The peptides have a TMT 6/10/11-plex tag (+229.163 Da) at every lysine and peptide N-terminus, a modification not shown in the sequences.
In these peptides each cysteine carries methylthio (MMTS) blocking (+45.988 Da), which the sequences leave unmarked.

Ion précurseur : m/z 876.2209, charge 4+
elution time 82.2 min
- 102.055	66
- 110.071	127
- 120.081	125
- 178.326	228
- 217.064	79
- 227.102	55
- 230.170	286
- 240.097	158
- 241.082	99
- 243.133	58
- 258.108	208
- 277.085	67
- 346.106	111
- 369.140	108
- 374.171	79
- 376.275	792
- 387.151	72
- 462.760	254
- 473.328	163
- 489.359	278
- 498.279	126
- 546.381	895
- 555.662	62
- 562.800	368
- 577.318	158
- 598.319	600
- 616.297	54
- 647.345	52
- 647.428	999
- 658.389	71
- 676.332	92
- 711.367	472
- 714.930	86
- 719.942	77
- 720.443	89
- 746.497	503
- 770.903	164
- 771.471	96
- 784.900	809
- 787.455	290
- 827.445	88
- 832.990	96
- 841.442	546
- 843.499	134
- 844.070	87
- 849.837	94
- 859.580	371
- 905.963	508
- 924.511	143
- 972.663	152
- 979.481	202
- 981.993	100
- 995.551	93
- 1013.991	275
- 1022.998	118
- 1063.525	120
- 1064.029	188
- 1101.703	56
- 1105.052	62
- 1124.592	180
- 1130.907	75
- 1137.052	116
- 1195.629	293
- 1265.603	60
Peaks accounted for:
* 102.055 = immonium E
* 110.071 = immonium H
* 120.081 = immonium F
* 227.102 = internal-PE
* 230.170 = whole tag
* 240.097 = internal-EQ-H2O
* 243.133 = internal-IE
* 258.108 = internal-EQ
* 277.085 = internal-EM[Oxidation]
* 369.140 = internal-EQE-H2O
* 374.171 = internal-PEF
* 376.275 = y1
* 387.151 = internal-EQE
* 462.760 = b6++
* 489.359 = y2
* 498.279 = b7++
* 546.381 = y3
* 562.800 = b8++
* 577.318 = b3
* 598.319 = b9++
* 616.297 = internal-PEFIE
* 647.428 = y4
* 711.367 = b11++
* 720.443 = y11-H2O++
* 746.497 = y5
* 784.900 = b12++
* 787.455 = b5
* 841.442 = b13++
* 859.580 = y6
* 905.963 = b14++
* 924.511 = b6
* 972.663 = y7
* 979.481 = b15++
* 995.551 = b7
* 1013.991 = b16-H2O++
* 1022.998 = b16++
* 1063.525 = b17-H2O++
* 1064.029 = b17-H2O++ isotope
* 1101.703 = y8
* 1124.592 = b8
* 1137.052 = b18++
* 1195.629 = b9
* 1265.603 = b20++
Sequences that fit:
1) Q[Deamidated]FAPIHAEAPEFIEM[Oxidation]SVEQEILVTGIK | 98%
Modifications: deamidation on Q1 and oxidation on M15
Formula: C154[13C]8H255N33[15N]2O48S
Monoisotopic mass: 3500.8519 Da
Precursor mass error: +0.8 ppm
Intensity explained: 84%
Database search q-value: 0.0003
Observed mass: 3500.854 Da

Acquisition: Biological source: Mus musculus. Peptides were generated by digestion with trypsin. The data come from Orbitrap Fusion Lumos.